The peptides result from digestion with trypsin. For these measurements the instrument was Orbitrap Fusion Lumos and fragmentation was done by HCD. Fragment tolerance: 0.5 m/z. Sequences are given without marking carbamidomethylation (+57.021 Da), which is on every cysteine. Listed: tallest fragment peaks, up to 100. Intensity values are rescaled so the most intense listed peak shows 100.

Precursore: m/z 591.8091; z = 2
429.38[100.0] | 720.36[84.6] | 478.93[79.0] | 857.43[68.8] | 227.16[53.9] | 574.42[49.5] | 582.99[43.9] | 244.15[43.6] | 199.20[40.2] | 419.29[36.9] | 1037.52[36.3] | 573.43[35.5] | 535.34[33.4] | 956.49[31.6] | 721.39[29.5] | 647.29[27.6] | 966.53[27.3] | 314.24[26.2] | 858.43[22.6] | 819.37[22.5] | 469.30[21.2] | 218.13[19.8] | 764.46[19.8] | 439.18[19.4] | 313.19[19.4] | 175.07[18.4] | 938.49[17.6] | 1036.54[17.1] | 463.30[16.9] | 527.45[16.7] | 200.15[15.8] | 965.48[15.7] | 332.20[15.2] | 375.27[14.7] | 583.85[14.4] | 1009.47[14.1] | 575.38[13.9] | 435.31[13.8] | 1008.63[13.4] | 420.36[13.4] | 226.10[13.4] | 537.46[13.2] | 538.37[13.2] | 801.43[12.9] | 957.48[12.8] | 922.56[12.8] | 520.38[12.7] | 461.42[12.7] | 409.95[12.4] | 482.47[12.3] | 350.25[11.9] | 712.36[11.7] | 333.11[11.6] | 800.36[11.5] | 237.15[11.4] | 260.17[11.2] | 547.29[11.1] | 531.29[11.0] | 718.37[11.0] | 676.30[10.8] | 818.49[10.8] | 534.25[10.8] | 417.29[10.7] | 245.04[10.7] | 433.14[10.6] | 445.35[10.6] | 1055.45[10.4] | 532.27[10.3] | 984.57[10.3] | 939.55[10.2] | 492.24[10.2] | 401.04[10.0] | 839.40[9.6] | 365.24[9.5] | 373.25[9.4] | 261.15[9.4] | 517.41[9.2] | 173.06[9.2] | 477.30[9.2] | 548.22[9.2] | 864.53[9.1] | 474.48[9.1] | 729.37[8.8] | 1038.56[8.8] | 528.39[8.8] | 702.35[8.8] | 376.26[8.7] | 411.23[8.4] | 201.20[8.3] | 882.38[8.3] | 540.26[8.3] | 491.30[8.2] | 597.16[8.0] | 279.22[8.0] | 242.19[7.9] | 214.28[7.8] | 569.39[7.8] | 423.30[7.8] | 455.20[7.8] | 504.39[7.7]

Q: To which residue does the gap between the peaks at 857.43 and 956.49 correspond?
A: The spacing comes out at 99.06. That corresponds to valine (V), residue mass 99.07.

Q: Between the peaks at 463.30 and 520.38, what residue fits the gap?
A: Gap: 57.08 | Match: glycine (G) | Residue mass: 57.02

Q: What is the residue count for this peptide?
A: Residue count: 11.

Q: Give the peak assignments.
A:
261.15  y2+
419.29  y4+
534.25  y5+
332.20  y6++
720.36  y7+
857.43  y8+
429.38  y8++
956.49  y9+
478.93  y9++
535.34  y10++
227.16  b2+
463.30  b4+
520.38  b5+
764.46  b7+
922.56  b9+
1036.54  b10+
244.15  y2-NH3+
702.35  y7-H2O+
839.40  y8-H2O+
938.49  y9-H2O+
445.35  b4-H2O+
199.20  a2+
435.31  a4+
582.99  precursor-H2O++
420.36  y4+ iso1
721.39  y7+ iso1
858.43  y8+ iso1
939.55  y9-H2O+ iso1
957.48  y9+ iso1

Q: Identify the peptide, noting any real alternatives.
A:
- LLVHGEDTGNK | very strong, 99%

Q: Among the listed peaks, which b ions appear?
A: b2, b4, b5, b7, b9 and b10.

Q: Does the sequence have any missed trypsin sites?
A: Missed sites: 0.

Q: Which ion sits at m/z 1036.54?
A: The signal at m/z 1036.54 is annotated b10+: the first 10 residues (LLVHGEDTGN), charge 1+.

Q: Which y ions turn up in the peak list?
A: y2, y4, y5, y6, y7, y8, y9 and y10.